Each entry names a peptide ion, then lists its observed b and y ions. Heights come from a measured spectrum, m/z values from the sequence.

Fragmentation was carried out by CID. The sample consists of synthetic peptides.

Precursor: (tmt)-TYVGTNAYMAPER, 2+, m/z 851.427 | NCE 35
1109.504 <100> y10
494.281 <68> b2
1208.573 <53> y11
1371.636 <50> y12
1301.640 <47> b10
1230.603 <44> b9
593.350 <38> b3
650.371 <29> b4
837.392 <26> y7
936.499 <26> b7
331.218 <24> b1
1099.562 <24> b8
1052.483 <21> y9
1527.735 <21> b12
401.214 <18> y3
472.251 <18> y4
751.419 <15> b5
865.462 <15> b6
951.435 <15> y8
603.292 <12> y5
766.355 <12> y6
476.221 <9> y8++
604.790 <6> y11++
304.162 <3> y2

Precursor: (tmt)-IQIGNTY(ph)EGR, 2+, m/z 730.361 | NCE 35
876.325 <100> y7
471.313 <96> b2
989.409 <64> y8
584.397 <61> b3
1228.581 <61> b8
343.254 <53> b1
1099.539 <29> b7
232.140 <28> y2
755.461 <28> b5
641.418 <24> b4
705.260 <24> y5
819.303 <19> y6
856.509 <18> b6
1285.603 <18> b9
604.213 <9> y4
361.183 <7> y3
1117.467 <5> y9
559.237 <1> y9++

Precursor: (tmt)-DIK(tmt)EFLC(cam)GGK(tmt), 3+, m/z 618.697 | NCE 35
602.871 <100> b6++
755.447 <83> y9++
650.349 <82> y4
546.329 <75> b5++
472.794 <64> b4++
490.319 <54> y3
682.886 <44> b7++
763.433 <36> y5
698.905 <26> y8++
910.502 <25> y6
345.197 <24> b1
458.281 <23> b2
408.273 <15> b3++
711.397 <14> b8++
433.297 <13> y2
376.276 <8> y1
1039.544 <8> y7
739.908 <7> b9++
944.582 <5> b4
1091.650 <5> b5
1204.734 <5> b6
325.678 <3> y4++
815.539 <3> b3

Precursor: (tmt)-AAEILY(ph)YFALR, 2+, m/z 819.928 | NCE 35
501.287 <100> b3
1138.570 <83> y8
1025.486 <63> y7
614.371 <60> b4
970.485 <54> b6
1351.654 <49> b9
727.455 <46> b5
1338.649 <46> y10
1133.548 <39> b7
912.402 <33> y6
1280.617 <33> b8
301.207 <32> b1
1464.738 <32> b10
372.244 <31> b2
669.372 <20> y5
1267.612 <15> y9
288.203 <14> y2
506.309 <14> y4
359.240 <12> y3
634.310 <1> y9++